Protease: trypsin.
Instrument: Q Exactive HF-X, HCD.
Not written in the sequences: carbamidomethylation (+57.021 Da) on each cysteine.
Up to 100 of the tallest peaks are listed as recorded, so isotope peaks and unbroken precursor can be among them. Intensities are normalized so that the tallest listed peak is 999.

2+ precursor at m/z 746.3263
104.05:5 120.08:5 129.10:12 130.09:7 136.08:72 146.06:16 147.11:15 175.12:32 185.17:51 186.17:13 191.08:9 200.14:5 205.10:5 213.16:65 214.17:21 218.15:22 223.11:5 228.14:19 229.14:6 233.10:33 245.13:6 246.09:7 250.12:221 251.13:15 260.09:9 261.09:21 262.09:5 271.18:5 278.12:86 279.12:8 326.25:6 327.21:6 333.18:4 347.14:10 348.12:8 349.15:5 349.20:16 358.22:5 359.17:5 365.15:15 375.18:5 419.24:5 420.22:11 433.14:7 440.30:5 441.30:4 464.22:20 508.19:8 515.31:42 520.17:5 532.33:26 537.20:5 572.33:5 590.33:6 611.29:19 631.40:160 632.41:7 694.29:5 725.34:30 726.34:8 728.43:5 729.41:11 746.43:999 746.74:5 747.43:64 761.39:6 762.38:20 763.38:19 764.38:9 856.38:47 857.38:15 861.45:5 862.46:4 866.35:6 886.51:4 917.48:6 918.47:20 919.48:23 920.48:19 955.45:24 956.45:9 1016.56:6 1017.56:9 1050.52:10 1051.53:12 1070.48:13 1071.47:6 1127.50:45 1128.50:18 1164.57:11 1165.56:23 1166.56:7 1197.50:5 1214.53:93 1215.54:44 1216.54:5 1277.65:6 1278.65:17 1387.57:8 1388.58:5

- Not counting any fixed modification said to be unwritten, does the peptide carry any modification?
  No modification to report.

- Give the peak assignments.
  250.12 (a2), 1214.53 (y11), 278.12 (b2), 136.08 (imm. Y), 856.38 (y7), 1127.50 (y10), 1215.54 (y11+i), 725.34 (y6), 955.45 (y8), 218.15 (y2), 261.09 (b2-NH3), 464.22 (y4), 611.29 (y5), 1128.50 (y10+i), 349.20 (y3), 147.11 (y1), 365.15 (b3), 857.38 (y7+i), 1070.48 (y9), 129.10 (y1-H2O), 347.14 (b3-H2O), 260.09 (int SGD), 956.45 (y8+i), 279.12 (b2+i), 348.12 (b3-NH3), 508.19 (int MNFD), 726.34 (y6+i), 246.09 (int MN), 130.09 (y1-NH3), 1071.47 (y9+i), 1216.54 (y11+2i), 1197.50 (y11-NH3), 120.08 (imm. F), 104.05 (imm. M), 537.20 (b5), 520.17 (b5-NH3), 200.14 (y2-H2O)

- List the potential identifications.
  NYSGDVMNFDMAK
Match probability: 99%

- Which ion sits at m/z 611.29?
  m/z 611.29, ion y5, the last 5 residues (FDMAK), charge 1+.

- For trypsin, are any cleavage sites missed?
  None present.

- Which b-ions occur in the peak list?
  b2, b3 and b5.

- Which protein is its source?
  DhaKLM operon coactivator DhaQ (CKN69_02455, A0A4R9CMS6, Carnobacterium divergens), residues 105 to 117; the same sequence is also encoded elsewhere (other genes: 1).